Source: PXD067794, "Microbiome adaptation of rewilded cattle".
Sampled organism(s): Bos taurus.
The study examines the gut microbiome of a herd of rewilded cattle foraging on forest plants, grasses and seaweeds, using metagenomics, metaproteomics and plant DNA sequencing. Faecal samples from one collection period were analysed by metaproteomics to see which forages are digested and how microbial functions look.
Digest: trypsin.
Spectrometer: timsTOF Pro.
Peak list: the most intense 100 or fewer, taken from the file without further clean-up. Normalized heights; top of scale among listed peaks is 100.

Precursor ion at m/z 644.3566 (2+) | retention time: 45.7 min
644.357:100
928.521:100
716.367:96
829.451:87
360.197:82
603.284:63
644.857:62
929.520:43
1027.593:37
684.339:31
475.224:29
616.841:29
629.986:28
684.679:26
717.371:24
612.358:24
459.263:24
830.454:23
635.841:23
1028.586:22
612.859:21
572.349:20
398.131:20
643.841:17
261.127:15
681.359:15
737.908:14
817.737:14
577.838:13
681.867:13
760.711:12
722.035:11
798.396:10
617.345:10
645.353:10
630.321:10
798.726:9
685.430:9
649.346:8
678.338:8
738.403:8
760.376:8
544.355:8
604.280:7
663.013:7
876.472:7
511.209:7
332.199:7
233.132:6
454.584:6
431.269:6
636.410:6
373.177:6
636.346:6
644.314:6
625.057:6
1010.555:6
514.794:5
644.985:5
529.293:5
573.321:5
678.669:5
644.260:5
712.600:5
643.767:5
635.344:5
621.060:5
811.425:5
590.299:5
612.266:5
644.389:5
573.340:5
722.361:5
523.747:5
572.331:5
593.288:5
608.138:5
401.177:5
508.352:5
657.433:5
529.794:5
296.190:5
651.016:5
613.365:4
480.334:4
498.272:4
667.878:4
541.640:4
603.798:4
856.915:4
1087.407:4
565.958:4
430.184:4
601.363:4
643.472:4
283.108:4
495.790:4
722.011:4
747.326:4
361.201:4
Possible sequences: {"M(ox)LVVLLQANRD": 0.99}
Chemical formula: C55H98N16O17S
Monoisotopic mass: 1286.7017 Da
Precursor error: -2.3 ppm
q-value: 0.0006
Observed mass: 1286.699 Da
Specificity: one end was not made by the enzyme
Stretches of unproven order: M1-L2, A8-R10
What each peak is:
| m/z | ion |
|---|---|
| 233.132 | a2 |
| 261.127 | b2 |
| 332.199 | a3 |
| 360.197 | b3 |
| 361.201 | b3 13C |
| 431.269 | a4 |
| 459.263 | b4 |
| 475.224 | y4 |
| 508.352 | b5-CH4SO |
| 544.355 | a5 |
| 572.349 | b5 |
| 577.838 | b10^2 |
| 603.284 | y5 |
| 612.358 | precursor-CH4SO^2 |
| 612.859 | precursor-CH4SO^2 13C |
| 613.365 | precursor-CH4SO^2 13C2 |
| 635.841 | precursor-NH3^2 |
| 636.346 | precursor-NH3^2 13C |
| 644.357 | precursor^2 |
| 644.857 | precursor^2 13C |
| 645.353 | precursor^2 13C2 |
| 657.433 | a6 |
| 685.430 | b6 |
| 716.367 | y6 |
| 717.371 | y6 13C |
| 829.451 | y7 |
| 830.454 | y7 13C |
| 928.521 | y8 |
| 929.520 | y8 13C |
| 1010.555 | y9-NH3 |
| 1027.593 | y9 |